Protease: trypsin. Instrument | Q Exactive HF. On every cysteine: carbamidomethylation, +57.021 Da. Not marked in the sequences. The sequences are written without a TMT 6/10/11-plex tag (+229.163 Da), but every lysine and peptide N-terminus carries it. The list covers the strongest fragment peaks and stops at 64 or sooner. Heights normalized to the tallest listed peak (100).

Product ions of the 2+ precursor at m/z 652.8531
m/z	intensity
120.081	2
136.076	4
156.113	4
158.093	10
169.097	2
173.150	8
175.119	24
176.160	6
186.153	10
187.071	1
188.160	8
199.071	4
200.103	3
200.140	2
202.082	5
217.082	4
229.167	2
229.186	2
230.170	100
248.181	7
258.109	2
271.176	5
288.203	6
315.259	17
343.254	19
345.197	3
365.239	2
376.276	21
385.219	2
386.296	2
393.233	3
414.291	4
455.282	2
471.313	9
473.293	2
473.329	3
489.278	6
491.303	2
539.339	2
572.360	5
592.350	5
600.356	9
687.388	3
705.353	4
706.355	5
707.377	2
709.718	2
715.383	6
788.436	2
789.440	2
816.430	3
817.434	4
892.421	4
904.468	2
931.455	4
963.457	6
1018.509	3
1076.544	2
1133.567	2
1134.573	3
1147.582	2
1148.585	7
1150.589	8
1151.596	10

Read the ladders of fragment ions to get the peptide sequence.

For precursor m/z 652.8531 and charge 2+: neutral mass 1303.692 Da.

Series: y; read from: C-terminus; start: water plus a proton (19.018):
y1 175.119: +156.101 = R
y2 288.203: +113.084 = L/I
y4 489.278: +201.075 = maybe N + S; order not shown
y6 705.353: +216.075 = maybe D + T, or E + S; order not shown
Step from the final y ion to the whole peptide (MH+): 599.35 = residues not identified by this step

b series, read from the N-terminus, starting from a proton (1.007):
b1 343.254: +342.247 = L/I with the terminal +229.16
b2 414.291: +71.037 = A
b3 471.313: +57.022 = G
b4 600.356: +129.043 = E
b5 687.388: +87.032 = S
b6 816.430: +129.042 = E

Combined: LAGESE[201.075 Da]LR. These steps give only the mass of each gap. Each L may be isoleucine.

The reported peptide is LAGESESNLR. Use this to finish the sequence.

The gap of 201.075 is SN, calculated 201.075.
Its calculated mass is 1303.693 Da, and the precursor gives 1303.692.

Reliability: 99%
Peak assignments: y1-NH3 at 158.09, y1 at 175.12, cleaved tag at 230.17, int(AGE) at 258.11, y2-NH3 at 271.18, y2 at 288.20, a1 at 315.26, b1 at 343.25, y3-NH3 at 385.22, a2 at 386.30, b2 at 414.29, b3 at 471.31, y4 at 489.28, a4 at 572.36, b4 at 600.36, b5 at 687.39, y6 at 705.35, a6 at 788.44, b6 at 816.43